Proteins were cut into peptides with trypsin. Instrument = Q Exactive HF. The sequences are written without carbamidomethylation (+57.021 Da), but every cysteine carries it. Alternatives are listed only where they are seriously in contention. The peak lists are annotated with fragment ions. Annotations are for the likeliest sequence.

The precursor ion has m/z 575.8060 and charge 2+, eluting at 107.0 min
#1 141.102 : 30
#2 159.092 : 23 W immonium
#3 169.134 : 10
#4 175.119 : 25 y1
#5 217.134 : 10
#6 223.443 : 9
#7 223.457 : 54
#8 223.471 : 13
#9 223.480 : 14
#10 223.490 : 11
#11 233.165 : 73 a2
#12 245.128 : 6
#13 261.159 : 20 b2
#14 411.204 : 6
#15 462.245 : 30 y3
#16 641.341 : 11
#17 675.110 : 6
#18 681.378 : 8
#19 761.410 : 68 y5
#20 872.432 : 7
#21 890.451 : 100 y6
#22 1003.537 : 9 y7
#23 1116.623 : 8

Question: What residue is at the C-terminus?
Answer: Arginine, symbol R.

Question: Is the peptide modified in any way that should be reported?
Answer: No modification to report.

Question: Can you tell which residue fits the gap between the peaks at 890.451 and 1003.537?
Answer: The match is leucine or isoleucine (L/I): gap 113.086, residue mass 113.084.

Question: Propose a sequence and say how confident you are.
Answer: FLEWLWTR
Reliability: 99%

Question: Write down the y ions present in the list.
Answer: y1, y3, y5, y6 and y7.

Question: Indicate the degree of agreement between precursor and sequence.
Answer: theoretical_mz=575.8058; error=+0.3 ppm.

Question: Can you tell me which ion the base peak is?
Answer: At m/z 890.451: y6, corresponding to the last 6 residues (EWLWTR), charge 1+.

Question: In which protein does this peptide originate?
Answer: Uncharacterized protein C5H10.03 (KK1_032189, A0A151RUM8), residues 225 to 232 (not unique: other genes encoding it, 1).